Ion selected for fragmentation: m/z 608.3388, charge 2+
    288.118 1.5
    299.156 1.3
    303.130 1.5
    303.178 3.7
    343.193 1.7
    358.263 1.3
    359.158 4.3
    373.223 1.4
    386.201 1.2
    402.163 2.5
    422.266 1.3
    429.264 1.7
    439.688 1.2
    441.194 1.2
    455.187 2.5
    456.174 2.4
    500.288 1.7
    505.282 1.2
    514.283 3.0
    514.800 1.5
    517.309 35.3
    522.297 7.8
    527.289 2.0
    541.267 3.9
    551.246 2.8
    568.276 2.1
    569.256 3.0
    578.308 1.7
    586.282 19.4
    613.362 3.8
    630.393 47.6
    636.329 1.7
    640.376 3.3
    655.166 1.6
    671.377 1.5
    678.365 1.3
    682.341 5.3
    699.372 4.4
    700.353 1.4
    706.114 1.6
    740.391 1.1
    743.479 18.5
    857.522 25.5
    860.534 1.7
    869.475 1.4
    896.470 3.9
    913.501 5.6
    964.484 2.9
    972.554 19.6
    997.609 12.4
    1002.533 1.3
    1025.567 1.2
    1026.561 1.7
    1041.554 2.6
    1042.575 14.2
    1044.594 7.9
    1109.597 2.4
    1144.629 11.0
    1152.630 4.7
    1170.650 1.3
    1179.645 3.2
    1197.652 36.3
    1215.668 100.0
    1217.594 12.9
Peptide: ATADNLIK(+86.04)QR 0.90
PTMs: hydroxyisobutyrylation on K8
Formula: C51H90N16O18
Calculated monoisotopic mass: 1214.6619 Da
Error: +0.9 ppm
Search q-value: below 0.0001
Protein match: Enoyl-CoA delta isomerase 1, mitochondrial (Eci1, P42125)
Residues: 248-257
Protein's organism: Mus musculus
Observed mass: 1214.663 Da
Order taken from the database: none
Peak annotations: 288.118 = int. TAD, 303.178 = y2+, 359.158 = b4+, 402.163 = int. TADN, 429.264 = y6++, 455.187 = b5-H2O+, 456.174 = b5-NH3+, 500.288 = y3-NH3+, 517.309 = y3+, 522.297 = y8++, 568.276 = b6-H2O+, 569.256 = b6-NH3+, 586.282 = b6+, 613.362 = y4-NH3+, 630.393 = y4+, 671.377 = a7+, 682.341 = b7-NH3+, 699.372 = b7+, 743.479 = y5+, 857.522 = y6+, 896.470 = b8-NH3+, 913.501 = b8+, 972.554 = y7+, 1025.567 = y8-H2O+, 1026.561 = y8-NH3+, 1041.554 = b9+, 1144.629 = y9+, 1215.668 = precursor+

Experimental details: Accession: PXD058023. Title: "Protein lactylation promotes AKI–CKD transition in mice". organism=Mus musculus. Sample conditions: material: kidney. Proteins were digested with trypsin. Instrument used: timsTOF Pro. Processing: isotope clusters collapsed and converted to charge 1; other peaks left as measured.